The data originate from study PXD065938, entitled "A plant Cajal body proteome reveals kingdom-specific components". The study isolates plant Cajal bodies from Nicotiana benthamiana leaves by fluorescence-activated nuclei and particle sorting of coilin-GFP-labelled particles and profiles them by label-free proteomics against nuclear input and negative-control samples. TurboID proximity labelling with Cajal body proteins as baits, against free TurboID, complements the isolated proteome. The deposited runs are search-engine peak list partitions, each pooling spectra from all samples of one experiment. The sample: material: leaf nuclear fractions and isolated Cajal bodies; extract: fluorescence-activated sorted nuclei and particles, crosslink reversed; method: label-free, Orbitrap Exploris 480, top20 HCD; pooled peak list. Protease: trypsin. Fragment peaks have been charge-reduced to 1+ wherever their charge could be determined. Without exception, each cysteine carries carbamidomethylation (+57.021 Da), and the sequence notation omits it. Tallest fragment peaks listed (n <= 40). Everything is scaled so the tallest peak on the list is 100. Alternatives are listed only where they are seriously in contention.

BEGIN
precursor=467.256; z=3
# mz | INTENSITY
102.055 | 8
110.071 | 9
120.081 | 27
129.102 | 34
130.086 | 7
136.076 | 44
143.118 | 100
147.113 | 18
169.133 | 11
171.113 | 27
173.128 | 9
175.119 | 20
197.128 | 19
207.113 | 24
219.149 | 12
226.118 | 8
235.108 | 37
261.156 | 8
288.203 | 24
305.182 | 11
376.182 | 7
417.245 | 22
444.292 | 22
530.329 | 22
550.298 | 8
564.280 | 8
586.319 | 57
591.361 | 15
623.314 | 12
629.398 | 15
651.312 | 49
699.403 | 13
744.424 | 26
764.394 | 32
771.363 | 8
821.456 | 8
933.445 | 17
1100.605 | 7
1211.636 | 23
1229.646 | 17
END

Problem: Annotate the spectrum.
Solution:
175.12 y1
288.20 y2
417.25 y3
530.33 y4
629.40 y5
744.42 y6
1100.61 y9
1229.65 y10
171.11 b2
771.36 b7
1211.64 y10-H2O
143.12 a2
102.06 E immonium

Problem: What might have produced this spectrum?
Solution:
  GLENNKDVIELR 99%